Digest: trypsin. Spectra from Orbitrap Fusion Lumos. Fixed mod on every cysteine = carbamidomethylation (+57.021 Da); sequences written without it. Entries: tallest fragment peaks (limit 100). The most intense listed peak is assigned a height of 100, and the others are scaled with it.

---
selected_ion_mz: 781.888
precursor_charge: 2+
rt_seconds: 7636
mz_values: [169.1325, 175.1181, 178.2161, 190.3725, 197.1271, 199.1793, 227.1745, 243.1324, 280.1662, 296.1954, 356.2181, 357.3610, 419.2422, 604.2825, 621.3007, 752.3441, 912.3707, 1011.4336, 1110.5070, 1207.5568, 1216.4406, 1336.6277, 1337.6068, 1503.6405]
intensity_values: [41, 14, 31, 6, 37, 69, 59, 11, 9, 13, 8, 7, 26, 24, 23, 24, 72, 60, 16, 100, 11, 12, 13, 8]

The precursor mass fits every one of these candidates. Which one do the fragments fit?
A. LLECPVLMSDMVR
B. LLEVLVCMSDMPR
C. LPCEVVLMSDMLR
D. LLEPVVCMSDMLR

Answer: D

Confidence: confident
What each peak is: [(169.13, "internal PV-CO"), (175.12, "y1"), (197.13, "internal PV"), (199.18, "a2"), (227.17, "b2"), (243.13, "internal LE"), (296.20, "internal PVV"), (356.22, "b3"), (419.24, "y3"), (604.28, "y10++"), (621.30, "y5"), (752.34, "y6"), (912.37, "y7"), (1011.43, "y8"), (1110.51, "y9"), (1207.56, "y10")]